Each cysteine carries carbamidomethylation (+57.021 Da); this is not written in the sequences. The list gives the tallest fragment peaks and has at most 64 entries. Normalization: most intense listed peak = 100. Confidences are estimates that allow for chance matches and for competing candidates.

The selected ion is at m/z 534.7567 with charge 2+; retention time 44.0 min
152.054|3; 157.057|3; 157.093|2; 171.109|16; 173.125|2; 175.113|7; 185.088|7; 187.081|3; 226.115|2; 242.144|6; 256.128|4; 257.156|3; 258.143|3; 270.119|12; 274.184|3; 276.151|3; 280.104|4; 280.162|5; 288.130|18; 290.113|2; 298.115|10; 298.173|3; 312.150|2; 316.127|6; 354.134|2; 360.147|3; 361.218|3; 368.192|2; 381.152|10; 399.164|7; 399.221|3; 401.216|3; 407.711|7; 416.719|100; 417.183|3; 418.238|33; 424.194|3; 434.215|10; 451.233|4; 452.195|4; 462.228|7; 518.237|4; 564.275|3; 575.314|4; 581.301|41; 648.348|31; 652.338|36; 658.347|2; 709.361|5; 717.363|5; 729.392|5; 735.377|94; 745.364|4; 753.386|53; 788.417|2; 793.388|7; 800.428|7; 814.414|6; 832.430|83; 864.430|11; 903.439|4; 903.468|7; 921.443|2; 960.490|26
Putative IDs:
#1 EWTAYGSVR (confident, 99%)
Error: -4.5 ppm
Bonds covered: 6 of 8
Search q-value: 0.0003
Source protein: Internal virion protein (gp37, A9J7C5)
Position in protein: 704-712
Order taken from the database: E1-W2, V8-R9
Explained peaks:
274.184 → y(2)
361.218 → y(3)
418.238 → y(4)
581.301 → y(5)
652.338 → y(6)
753.386 → y(7)
316.127 → b(2)
257.156 → y(2)-NH3
401.216 → y(4)-NH3
564.275 → y(5)-NH3
735.377 → y(7)-H2O
368.192 → y(7)-H2O++
921.443 → y(8)-H2O
298.115 → b(2)-H2O
399.164 → b(3)-H2O
288.130 → a(2)

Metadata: The biological material was derived from Pseudomonas phage LUZ19. SDT buffer lysis (SDS, DTT, 95°C), FASP trypsin digestion; nanoLC on Acclaim PepMap C18 (100 min gradient) with Impact II QTOF, CaptiveSpray nanoBooster, data-dependent CID MS/MS. enzyme=trypsin. The experiment used impact II as its mass spectrometer.